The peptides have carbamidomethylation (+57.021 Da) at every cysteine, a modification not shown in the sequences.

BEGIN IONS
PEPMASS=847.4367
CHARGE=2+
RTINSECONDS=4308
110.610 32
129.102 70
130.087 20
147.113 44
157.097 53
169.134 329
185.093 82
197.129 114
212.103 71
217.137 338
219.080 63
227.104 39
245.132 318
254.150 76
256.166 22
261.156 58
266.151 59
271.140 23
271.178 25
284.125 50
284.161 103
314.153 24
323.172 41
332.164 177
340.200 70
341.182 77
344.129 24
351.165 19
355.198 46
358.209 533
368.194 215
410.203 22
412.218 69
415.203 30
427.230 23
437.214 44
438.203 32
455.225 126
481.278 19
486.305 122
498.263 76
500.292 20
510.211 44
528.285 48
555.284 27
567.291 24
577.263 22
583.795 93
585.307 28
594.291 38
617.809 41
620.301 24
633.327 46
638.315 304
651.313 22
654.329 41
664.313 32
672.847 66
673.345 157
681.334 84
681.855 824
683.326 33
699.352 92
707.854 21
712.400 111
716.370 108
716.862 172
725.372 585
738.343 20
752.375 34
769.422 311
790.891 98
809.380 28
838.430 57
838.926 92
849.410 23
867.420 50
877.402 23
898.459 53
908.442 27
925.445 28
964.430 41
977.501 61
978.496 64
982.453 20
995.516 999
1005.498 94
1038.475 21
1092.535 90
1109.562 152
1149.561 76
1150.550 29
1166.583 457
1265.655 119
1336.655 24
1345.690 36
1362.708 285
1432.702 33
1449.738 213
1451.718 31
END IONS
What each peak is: y1-H2O at 129.10; y1-NH3 at 130.09; y1 at 147.11; int. VG at 157.10; int. PV-CO at 169.13; int. SP at 185.09; int. PV at 197.13; int. NP at 212.10; a2 at 217.14; int. MS at 219.08; int. PE at 227.10; b2 at 245.13; int. PVG at 254.15; y2 at 261.16; int. SPV-H2O at 266.15; int. VGN at 271.14; int. PEG at 284.13; int. SPV at 284.16; b3-H2O at 314.15; b3 at 332.16; y3-H2O at 340.20; y3-NH3 at 341.18; int. PEK at 355.20; y3 at 358.21; int. PVGN at 368.19; int. GPEK at 412.22; int. MSPV at 415.20; y4 at 486.31; y9++ at 498.26; a5 at 500.29; b5 at 528.29; y10++ at 555.28; y11++ at 583.80; b6 at 585.31; int. PVGNPE at 594.29; y12++ at 633.33; int. PEGPEK at 638.32; y13-H2O++ at 672.85; y13-NH3++ at 673.35; b7-H2O at 681.33; y13++ at 681.86; b7 at 699.35; y6 at 712.40; y14-H2O++ at 716.37; y14-NH3++ at 716.86; y14++ at 725.37; y7 at 769.42; y15++ at 790.89; p-H2O++ at 838.43; p-NH3++ at 838.93; y8 at 898.46; b9 at 925.45; y9-H2O at 977.50; y9-NH3 at 978.50; y9 at 995.52; y10-NH3 at 1092.54; y10 at 1109.56; y11-NH3 at 1149.56; y11 at 1166.58; y12 at 1265.66; b13 at 1336.66; y13 at 1362.71; y14-NH3 at 1432.70; y14 at 1449.74
Proposed peptide: IMSPVGNPEGPEKPNK
Confidence in the match: confident
Mods: none
Elemental formula: C73H120N20O24S
Mass error: +4.9 ppm
Cleavages seen: 14 of 15
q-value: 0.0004
Cleavage: one end was not made by the enzyme
Stretches of unproven order: P11-E12

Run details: The protease here was trypsin. Peptide fragmentation: HCD.